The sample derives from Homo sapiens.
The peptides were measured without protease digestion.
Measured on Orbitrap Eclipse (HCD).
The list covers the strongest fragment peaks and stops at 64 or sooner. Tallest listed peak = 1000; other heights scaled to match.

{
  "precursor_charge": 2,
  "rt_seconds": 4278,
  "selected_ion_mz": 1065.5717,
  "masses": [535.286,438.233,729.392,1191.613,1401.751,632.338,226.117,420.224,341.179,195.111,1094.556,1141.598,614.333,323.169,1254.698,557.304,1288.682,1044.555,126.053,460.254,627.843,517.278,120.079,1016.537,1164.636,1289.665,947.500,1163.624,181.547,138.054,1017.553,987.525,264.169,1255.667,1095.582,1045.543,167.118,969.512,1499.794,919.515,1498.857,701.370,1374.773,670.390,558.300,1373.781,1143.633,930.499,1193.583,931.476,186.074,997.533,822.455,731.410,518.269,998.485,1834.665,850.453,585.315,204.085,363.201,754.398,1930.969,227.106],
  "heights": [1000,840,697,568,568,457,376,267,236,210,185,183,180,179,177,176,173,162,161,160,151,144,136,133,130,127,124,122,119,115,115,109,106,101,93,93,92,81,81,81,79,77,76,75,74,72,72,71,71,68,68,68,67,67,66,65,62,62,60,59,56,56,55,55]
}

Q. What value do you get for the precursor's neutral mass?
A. 2129.129 Da, calculated as (m/z − 1.00728) × 2.

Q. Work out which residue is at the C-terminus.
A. Proline [P].

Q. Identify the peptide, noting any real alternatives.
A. IPPPPPAPYGPGIFPPPPPQP [near certain]

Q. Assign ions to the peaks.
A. 341.179 (y3) | 438.233 (y4) | 535.286 (y5) | 632.338 (y6) | 729.392 (y7) | 670.390 (b7) | 930.499 (b9) | 987.525 (b10) | 1141.598 (b12) | 1254.698 (b13) | 1401.751 (b14) | 226.117 (y2-H2O) | 323.169 (y3-H2O) | 420.224 (y4-H2O) | 969.512 (b10-H2O) | 167.118 (internal PP-CO) | 195.111 (internal PP) | 363.201 (internal PPPA) | 460.254 (internal PPPPA) | 517.278 (internal PPPPQ) | 557.304 (internal PPPPPA) | 120.079 (Imm-F)

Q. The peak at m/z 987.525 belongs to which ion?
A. That peak, m/z 987.525, is b10: the first 10 residues (IPPPPPAPYG), charge 1+.